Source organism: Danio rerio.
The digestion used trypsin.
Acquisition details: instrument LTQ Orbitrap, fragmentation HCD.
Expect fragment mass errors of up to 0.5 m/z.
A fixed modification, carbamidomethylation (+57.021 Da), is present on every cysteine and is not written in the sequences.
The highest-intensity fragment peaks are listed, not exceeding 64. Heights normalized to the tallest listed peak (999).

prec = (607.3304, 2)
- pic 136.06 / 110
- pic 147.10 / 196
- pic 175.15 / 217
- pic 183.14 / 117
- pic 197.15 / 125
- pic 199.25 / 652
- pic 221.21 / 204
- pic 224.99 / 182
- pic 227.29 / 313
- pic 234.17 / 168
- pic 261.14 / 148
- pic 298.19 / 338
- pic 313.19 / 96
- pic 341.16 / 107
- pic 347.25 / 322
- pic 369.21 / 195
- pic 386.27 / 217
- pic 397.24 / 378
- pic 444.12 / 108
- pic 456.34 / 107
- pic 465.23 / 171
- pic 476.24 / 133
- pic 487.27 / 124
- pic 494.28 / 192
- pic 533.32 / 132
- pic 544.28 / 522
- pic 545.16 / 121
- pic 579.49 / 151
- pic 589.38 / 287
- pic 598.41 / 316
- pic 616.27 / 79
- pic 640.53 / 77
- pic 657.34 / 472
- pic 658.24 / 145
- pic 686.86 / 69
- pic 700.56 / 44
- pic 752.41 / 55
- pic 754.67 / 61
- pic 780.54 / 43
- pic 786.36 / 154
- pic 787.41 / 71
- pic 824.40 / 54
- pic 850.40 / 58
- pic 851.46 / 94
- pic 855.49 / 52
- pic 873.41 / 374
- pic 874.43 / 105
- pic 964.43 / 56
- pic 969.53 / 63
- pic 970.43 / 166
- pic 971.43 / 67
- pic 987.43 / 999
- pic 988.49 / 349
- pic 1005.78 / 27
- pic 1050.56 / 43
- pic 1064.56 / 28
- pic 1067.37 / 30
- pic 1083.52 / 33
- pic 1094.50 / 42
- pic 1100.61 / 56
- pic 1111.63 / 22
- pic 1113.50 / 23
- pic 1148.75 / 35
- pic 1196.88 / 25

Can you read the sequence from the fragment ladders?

From precursor m/z 607.3304 and charge 2+, the neutral mass comes to 1212.646 Da.

Stepping through the y ions from the C-terminus, beginning from water plus a proton (19.018):
y1 175.15: +156.13 = R
y3 386.27: +211.12 = possibly N + P (order not shown)
y4 487.27: +101.00 = T
y5 544.28: +57.01 = G
y6 657.34: +113.06 = L/I
y7 786.36: +129.02 = E
y8 873.41: +87.05 = S
y9 987.43: +114.02 = N
y10 1100.61: +113.18 = L/I
Final y -> MH+: 113.04 = L/I

We read the b series from the N-terminus, starting from a proton (1.007):
b2 227.29: +226.28 = possibly E + P, or L/I + L/I (order not shown)
b3 341.16: +113.87 = N

These singly charged ions give only part of the sequence: LLNSELGT{211.12}R. I and L are not distinguished.

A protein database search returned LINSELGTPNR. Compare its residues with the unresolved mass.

The gap of 211.12 is PN, calculated 211.096.
Total: 1212.646 Da calculated, 1212.646 Da from the precursor.

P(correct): 99%
Peak assignments: 175.15 y1 +R; 386.27 y3 +PN; 487.27 y4 +T; 544.28 y5 +G; 657.34 y6 +L; 786.36 y7 +E; 873.41 y8 +S; 987.43 y9 +N; 494.28 y9++; 1100.61 y10 +I; 227.29 b2 +LI; 341.16 b3 +N; 369.21 y3-NH3; 855.49 y8-H2O; 969.53 y9-H2O; 970.43 y9-NH3; 1083.52 y10-NH3; 199.25 a2; 313.19 a3; 598.41 p-H2O++; 545.16 y5 isotope; 658.24 y6 isotope; 787.41 y7 isotope; 874.43 y8 isotope; 971.43 y9-NH3 isotope; 988.49 y9 isotope